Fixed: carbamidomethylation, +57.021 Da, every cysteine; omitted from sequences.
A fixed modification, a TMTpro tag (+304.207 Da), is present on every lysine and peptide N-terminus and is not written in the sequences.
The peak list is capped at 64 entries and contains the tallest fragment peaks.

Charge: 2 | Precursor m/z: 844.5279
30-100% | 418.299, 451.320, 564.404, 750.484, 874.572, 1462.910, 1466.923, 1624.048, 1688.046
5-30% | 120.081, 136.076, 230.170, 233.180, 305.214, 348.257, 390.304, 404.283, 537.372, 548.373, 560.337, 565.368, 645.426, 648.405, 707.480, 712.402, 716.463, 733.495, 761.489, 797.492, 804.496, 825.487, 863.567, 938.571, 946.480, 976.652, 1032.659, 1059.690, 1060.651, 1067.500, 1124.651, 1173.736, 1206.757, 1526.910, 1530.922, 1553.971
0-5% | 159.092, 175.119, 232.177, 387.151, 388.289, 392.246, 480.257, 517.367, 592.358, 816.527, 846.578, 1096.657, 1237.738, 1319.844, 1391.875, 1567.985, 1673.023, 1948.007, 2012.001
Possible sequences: {"LFM[Oxidation]ILWLK": "confident"}
Theoretical neutral mass: 1687.0392 Da
Backbone bonds with an ion: 7 of 7
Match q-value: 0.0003
Order taken from the database: none
Assigned peaks:
- imm. F, 120.081
- imm. W, 159.092
- whole tag, 305.214
- a1, 390.304
- b1, 418.299
- y1, 451.320
- a2, 537.372
- y2, 564.404
- b2, 565.368
- b3-CH4SO, 648.405
- b3, 712.402
- y3, 750.484
- b4-CH4SO, 761.489
- a4, 797.492
- b4, 825.487
- y4, 863.567
- b5-CH4SO, 874.572
- b5, 938.571
- y5, 976.652
- y6-CH4SO, 1059.690
- b6-CH4SO, 1060.651
- a6, 1096.657
- b6, 1124.651
- b7-CH4SO, 1173.736
- y7-CH4SO, 1206.757
- b7, 1237.738
- p, 1688.046

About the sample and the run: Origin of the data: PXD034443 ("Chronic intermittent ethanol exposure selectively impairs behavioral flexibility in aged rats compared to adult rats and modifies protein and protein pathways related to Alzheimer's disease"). Sample source (organism): Rattus norvegicus. Sample details: material: hippocampus; time: aged (70 weeks old at start); tmt mix: ethanol gavage and water gavage rats; fraction: 15. Cleaved with trypsin. Instrument = Q Exactive HF.